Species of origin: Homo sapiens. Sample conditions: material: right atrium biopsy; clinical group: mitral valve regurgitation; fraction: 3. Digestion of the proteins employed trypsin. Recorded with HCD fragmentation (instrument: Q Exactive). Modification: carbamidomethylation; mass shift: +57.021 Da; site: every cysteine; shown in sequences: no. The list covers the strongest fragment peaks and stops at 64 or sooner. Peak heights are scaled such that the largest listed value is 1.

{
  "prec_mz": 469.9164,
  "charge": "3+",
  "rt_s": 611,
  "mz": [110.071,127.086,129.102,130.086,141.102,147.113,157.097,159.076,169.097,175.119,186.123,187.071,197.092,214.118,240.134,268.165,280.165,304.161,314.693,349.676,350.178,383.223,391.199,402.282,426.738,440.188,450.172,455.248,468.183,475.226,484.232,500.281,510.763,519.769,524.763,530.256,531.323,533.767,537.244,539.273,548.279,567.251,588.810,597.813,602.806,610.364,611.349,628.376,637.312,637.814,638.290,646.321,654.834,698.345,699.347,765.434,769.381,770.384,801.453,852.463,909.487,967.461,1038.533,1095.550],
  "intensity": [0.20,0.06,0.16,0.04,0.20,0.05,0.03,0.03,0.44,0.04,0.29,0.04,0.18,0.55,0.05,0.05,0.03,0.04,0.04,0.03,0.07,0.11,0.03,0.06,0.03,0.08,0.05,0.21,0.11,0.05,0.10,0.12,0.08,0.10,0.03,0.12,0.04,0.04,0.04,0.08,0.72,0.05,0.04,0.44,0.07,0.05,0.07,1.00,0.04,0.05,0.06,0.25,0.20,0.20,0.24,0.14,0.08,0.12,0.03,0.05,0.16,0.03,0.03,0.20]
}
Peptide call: VNVGEGSHPERVK (high)
Mods: none
Molecular formula: C59H98N20O20
Calculated monoisotopic mass: 1406.7266 Da
Explained intensity: 67%
Bonds covered: 11 of 12
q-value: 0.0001
Protein: Filamin-C (FLNC, Q14315)
Position in protein: 756-768
Species: Homo sapiens
Neutral mass: 1406.727 Da
Residues whose order the peaks leave open: R11-V12
Fragment annotation:
147.113  y1 +K
402.282  y3 +RV
531.323  y4 +E
628.376  y5 +P
314.693  y5++
765.434  y6 +H
383.223  y6++
852.463  y7 +S
426.738  y7++
909.487  y8 +G
455.248  y8++
1038.533  y9 +E
519.769  y9++
1095.550  y10 +G
548.279  y10++
597.813  y11++ +V
654.834  y12++ +N
214.118  b2 +VN
129.102  y1-H2O
130.086  y1-NH3
610.364  y5-H2O
611.349  y5-NH3
510.763  y9-H2O++
539.273  y10-H2O++
588.810  y11-H2O++
646.321  y12-NH3++
197.092  b2-NH3
186.123  a2
157.097  internal-VG
159.076  internal-GE-CO
187.071  internal-GE
110.071  imm(H)